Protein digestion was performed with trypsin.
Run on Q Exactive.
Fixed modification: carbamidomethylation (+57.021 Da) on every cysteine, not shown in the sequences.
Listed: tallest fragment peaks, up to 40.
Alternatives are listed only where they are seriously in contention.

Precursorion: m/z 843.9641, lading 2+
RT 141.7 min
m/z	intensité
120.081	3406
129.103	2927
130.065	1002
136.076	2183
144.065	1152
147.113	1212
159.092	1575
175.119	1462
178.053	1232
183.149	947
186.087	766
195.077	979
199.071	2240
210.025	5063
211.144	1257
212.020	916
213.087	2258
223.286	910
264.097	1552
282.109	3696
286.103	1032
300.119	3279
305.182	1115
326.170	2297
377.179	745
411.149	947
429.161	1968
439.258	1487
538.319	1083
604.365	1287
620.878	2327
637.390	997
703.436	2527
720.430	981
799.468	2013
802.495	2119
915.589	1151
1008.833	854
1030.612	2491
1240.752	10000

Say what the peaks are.
147.113 [y1+] | 305.182 [y3+] | 604.365 [y6+] | 703.436 [y7+] | 802.495 [y8+] | 915.589 [y9+] | 1030.612 [y10+] | 1240.752 [y12+] | 620.878 [y12++] | 144.065 [b1+] | 129.103 [y1-H2O+] | 213.087 [b2-H2O+] | 300.119 [b3-H2O+] | 429.161 [b4-H2O+] | 183.149 [internal PL-CO] | 211.144 [internal PL] | 326.170 [internal PLD] | 439.258 [internal PLDL] | 538.319 [internal PLDLV] | 637.390 [internal PLDLVV]

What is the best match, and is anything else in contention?
(+42.01)-TSSEPLDLVVTVVSAK, almost certain

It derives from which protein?
Calcium-dependent lipid-binding (CaLB domain) family protein (At1g07310, Q9LNV0), residues 2 to 17 (shared; other genes: 3).

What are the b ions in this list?
b1.